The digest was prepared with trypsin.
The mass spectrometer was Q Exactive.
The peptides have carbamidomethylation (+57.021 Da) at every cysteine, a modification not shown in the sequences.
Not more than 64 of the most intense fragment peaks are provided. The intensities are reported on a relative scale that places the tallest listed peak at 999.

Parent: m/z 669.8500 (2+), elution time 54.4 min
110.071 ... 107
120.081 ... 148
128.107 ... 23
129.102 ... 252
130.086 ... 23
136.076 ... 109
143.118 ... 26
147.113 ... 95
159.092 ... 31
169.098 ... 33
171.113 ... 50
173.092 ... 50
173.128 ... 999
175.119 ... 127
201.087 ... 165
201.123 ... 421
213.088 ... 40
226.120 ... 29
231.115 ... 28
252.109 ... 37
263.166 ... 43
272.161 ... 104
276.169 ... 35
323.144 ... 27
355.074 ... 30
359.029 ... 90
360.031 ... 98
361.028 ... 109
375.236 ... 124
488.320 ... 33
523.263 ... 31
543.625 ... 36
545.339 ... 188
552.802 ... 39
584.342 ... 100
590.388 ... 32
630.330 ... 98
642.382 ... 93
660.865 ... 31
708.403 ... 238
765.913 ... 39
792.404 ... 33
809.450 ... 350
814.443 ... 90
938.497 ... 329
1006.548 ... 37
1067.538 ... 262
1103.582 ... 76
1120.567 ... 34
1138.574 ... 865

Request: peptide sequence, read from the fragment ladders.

Precursor m/z 669.8500 at 2+ works out to 1337.685 Da neutral mass.

The y ladder begins at 19.018 (water plus a proton) and is read from the C-terminus:
y1 175.119: +156.101 = R
y2 276.169: +101.050 = T
y3 375.236: +99.067 = V
y4 488.320: +113.084 = L/I
y5 545.339: +57.019 = G
y6 708.403: +163.064 = Y
y7 809.450: +101.047 = T
y8 938.497: +129.047 = E
y9 1067.538: +129.041 = E
y10 1138.574: +71.036 = A
Remaining mass between the last y ion and MH+: 200.12 = a gap that fits L/I + S, or T + V (order open)

b series, read from the N-terminus, starting from a proton (1.007):
b2 201.123: +200.116 = a gap that fits L/I + S, or T + V (order open)
b3 272.161: +71.038 = A

Result: [gap 200.116]AEETYGLVTR, incomplete where a mass is shown. Read L as L or I.

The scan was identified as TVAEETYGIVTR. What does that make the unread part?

200.116 = TV (calculated 200.116)
The whole peptide comes to 1337.683 Da, against 1337.685 measured.

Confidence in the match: high
Peak annotations: 173.128 [a2] | 1138.574 [y10] | 201.123 [b2] | 809.450 [y7] | 938.497 [y8] | 1067.538 [y9] | 708.403 [y6] | 545.339 [y5] | 201.087 [int AE] | 175.119 [y1] | 375.236 [y3] | 136.076 [imm. Y] | 272.161 [b3] | 171.113 [int VA] | 173.092 [int AE-CO] | 276.169 [y2] | 1120.567 [y10-H2O] | 488.320 [y4] | 143.118 [int VA-CO]